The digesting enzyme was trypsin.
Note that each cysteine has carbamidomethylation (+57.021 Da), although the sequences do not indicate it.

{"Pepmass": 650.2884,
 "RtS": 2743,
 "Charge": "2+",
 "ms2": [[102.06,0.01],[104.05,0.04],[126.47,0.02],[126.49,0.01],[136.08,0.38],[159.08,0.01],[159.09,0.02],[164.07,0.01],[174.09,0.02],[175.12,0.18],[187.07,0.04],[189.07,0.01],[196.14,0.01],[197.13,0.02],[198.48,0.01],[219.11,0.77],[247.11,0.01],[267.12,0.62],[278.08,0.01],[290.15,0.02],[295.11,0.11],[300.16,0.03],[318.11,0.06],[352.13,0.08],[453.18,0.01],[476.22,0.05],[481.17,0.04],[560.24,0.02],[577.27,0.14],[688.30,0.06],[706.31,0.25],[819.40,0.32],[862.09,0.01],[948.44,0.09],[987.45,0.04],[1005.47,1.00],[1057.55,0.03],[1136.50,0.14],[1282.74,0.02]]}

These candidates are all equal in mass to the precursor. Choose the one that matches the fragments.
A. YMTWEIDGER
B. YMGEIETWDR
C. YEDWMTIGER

Answer: B

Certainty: 99%
Labelled peaks:
ion	m/z
y8	1005.47
a2	267.12
imm. Y	136.08
y6	819.40
y5	706.31
y1	175.12
y4	577.27
y9	1136.50
b2	295.11
y7	948.44
b3	352.13
internal MGE	318.11
y5-H2O	688.30
y3	476.22
b4	481.17
imm. M	104.05
y8-H2O	987.45
internal GE	187.07
internal GEI	300.16
y2	290.15
imm. W	159.09
y4-NH3	560.24
a4	453.18
imm. E	102.06
internal GE-CO	159.08
internal MG	189.07